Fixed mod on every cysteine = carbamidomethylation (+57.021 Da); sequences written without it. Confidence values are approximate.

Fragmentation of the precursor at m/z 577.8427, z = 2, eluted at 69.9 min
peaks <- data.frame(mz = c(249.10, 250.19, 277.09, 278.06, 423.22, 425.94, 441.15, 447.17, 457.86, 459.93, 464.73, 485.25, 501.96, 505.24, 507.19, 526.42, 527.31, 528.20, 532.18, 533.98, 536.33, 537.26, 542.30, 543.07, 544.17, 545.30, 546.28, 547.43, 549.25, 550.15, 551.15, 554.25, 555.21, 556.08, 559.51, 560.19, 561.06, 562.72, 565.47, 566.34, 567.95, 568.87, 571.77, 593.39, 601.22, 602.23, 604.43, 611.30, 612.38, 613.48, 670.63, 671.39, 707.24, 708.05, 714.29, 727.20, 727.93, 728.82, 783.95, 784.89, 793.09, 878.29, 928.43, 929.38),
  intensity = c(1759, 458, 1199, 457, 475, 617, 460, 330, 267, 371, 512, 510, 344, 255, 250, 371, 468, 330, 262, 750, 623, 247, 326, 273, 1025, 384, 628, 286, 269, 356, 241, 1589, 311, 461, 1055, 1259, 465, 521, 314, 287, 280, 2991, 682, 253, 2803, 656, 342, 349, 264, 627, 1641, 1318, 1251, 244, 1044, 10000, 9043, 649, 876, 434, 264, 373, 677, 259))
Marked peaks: b4-H2O at 423.22 | b4 at 441.15 | y5 at 447.17 | a5 at 526.42 | b5-H2O at 536.33 | b5-H2O isotope at 537.26 | y6 at 544.17 | y6 isotope at 545.30 | b5 at 554.25 | b5 isotope at 555.21 | precursor-H2O++ at 568.87 | b6-H2O at 593.39 | y7 at 601.22 | y7 isotope at 602.23 | b6 at 611.30 | y8 at 714.29 | y10 at 928.43 | y10 isotope at 929.38
Putative peptide: ILTLLGPN(deam)GAGK
Chance of being right: 0.60
Close rivals: none close
Measured neutral mass: 1153.671 Da

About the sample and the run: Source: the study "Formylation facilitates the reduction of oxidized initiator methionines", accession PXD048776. The biological material was derived from Escherichia coli. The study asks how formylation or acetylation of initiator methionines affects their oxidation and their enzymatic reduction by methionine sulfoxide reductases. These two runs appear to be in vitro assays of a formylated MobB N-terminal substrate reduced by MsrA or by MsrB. Recorded for this sample: method: C18 nanoLC, Orbitrap Fusion Lumos, positive mode, DDA CID. Enzymatic digestion was performed using trypsin. Acquired with CID fragmentation. MS2 resolution: low (0.5 m/z tolerance).